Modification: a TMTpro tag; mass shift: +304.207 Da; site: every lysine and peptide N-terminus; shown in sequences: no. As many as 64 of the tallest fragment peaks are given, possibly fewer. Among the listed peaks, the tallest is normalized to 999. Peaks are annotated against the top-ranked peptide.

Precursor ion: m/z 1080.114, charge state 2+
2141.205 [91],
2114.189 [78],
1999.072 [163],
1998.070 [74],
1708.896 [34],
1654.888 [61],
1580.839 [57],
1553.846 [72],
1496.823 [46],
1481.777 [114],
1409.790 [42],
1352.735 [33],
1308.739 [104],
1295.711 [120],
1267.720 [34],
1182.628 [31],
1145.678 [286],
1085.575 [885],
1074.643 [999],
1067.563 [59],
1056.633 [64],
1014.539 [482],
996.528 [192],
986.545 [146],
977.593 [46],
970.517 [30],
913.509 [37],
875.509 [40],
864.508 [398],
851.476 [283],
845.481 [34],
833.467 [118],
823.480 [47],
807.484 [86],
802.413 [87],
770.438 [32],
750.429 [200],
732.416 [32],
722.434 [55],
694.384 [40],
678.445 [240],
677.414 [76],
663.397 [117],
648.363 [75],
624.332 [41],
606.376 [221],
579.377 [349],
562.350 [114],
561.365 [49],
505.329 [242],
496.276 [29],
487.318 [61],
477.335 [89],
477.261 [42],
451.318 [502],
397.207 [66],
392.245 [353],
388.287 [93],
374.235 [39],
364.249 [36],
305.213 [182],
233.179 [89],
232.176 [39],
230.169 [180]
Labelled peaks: y1 = 451.318, y2 = 579.377, y3 = 678.445, y4 = 807.484, y5 = 864.508, y6 = 977.593, y7 = 1074.643, y8 = 1145.678, y9 = 1308.739, y10 = 1409.790, y11 = 1496.823, y12 = 1553.846, y13 = 1654.888, b1 = 392.245, b2 = 505.329, b3 = 606.376, b4 = 663.397, b5 = 750.429, b6 = 851.476, b7 = 1014.539, b8 = 1085.575, b9 = 1182.628, b10 = 1295.711, b11 = 1352.735, b12 = 1481.777, b13 = 1580.839, b14 = 1708.896, y2-18 = 561.365, y2-17 = 562.350, y7-18 = 1056.633, b2-18 = 487.318, b5-18 = 732.416, b6-18 = 833.467, b7-18 = 996.528, b8-18 = 1067.563, a1 = 364.249, a2 = 477.335, a5 = 722.434, a6 = 823.480, a7 = 986.545, a10 = 1267.720, int(PIGE) = 397.207, int(PIGEV) = 496.276, int(PIGEVQ) = 624.332, intact tag = 305.213
Candidate: SITGSTYAPIGEVQK, probability 0.99
Elemental formula: C84[13C]14H161N19[15N]4O30
Explained intensity: 85%
Protein: Sarcoplasmic/endoplasmic reticulum calcium ATPase 2 (Atp2a2, O55143)
Residues: 383-397
Precursor neutral mass: 2158.213 Da
Cleavage: one end was not made by the enzyme

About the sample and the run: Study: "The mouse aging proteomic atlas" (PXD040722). Source species: Mus musculus. Conditions of this sample: strain: C57BL/6J; genotype: wild type; mixed in run: ages 6, 15, 24 and 30 months. Digestion enzyme: trypsin. Data were collected on Orbitrap Fusion Lumos.